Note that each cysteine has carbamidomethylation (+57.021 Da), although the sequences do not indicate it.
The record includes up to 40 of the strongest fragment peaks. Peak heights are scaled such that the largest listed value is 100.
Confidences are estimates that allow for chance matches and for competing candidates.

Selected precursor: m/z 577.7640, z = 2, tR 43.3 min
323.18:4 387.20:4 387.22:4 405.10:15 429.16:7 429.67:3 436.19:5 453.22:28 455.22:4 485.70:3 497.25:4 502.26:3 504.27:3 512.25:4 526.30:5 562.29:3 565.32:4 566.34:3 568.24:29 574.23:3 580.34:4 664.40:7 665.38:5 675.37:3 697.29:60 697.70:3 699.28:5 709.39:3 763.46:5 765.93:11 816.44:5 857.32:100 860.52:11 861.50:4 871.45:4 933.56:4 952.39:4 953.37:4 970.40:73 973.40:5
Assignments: 387.20: internal LLC, 405.10: internal CED, 429.16: y6 2+, 453.22: y3, 485.70: y7 2+, 568.24: y4, 697.29: y5, 857.32: y6, 952.39: y7-H2O, 953.37: y7-NH3, 970.40: y7
Proposed peptide: ALLCEDMFR
Conf.: very high, 99%
Close rivals: none found
Matched intensity: 71%

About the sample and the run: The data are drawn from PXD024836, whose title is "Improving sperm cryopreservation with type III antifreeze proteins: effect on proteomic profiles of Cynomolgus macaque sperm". Sample conditions: organism: Macaca fascicularis; material: sperm. The protease used was trypsin. Measurements were performed with timsTOF Pro as the instrument.